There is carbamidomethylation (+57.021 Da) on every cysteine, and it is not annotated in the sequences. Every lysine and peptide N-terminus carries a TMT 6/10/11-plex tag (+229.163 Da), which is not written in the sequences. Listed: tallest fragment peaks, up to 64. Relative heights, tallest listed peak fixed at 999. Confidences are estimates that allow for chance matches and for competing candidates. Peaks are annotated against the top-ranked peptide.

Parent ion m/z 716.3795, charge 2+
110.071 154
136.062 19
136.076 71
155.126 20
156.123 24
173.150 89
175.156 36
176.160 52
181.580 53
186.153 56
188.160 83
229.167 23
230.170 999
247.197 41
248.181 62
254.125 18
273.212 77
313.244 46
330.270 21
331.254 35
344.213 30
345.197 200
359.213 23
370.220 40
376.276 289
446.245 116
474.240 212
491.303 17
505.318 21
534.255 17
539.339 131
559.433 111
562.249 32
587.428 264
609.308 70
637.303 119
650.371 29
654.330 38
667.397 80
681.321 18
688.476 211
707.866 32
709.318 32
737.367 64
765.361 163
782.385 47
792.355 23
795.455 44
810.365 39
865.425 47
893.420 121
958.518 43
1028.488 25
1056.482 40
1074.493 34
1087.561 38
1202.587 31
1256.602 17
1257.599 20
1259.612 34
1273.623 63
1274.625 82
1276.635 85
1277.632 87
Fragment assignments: imm(Y) = 136.076, whole tag = 230.170, b1 = 345.197, y1 = 376.276, a2 = 446.245, b2 = 474.240, y2 = 539.339, a3 = 609.308, b3 = 637.303, y3-NH3 = 650.371, y3 = 667.397, p-NH3²⁺ = 707.866, a4 = 737.367, b4 = 765.361, y4 = 795.455, a5 = 865.425, b5 = 893.420, y5 = 958.518, a6 = 1028.488, b6 = 1056.482, y6 = 1087.561
Likeliest peptide: DEYQQYK 0.99
Mass error: -0.2 ppm; Share of listed intensity explained: 56%; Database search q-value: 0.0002; From protein: 60S ribosomal protein L10, putative (PF3D7_1414300, Q8ILV2); Location: 179-185; Organism: Plasmodium falciparum; Order not shown by the fragments: none

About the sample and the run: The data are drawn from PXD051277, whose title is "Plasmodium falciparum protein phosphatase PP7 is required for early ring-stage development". Origin (species): Plasmodium falciparum 3D7. Saponin-lysed schizont pellets, urea lysis, LysC/trypsin digestion, TMT10plex labelling and pooling, SMOAC (TiO2 then Fe-NTA) phosphopeptide enrichment, basic reversed-phase fractionation; Orbitrap Eclipse with HCD MS2 or SPS-MS3 acquisition. Recorded for this sample: strain: 3D7 DiCre PP7-HA:loxP; material: schizonts (saponin-lysed parasite pellet); medium: RPMI 1640 with Albumax II in human erythrocytes; extract: SMOAC phosphopeptide enrichment, basic reversed-phase fractionation; tmt channels: vehicle (DMSO) vs rapamycin-induced PP7 disruption, 5 each; fraction: fraction 4. Proteins were proteolysed with trypsin. Acquisition: HCD on Orbitrap Eclipse.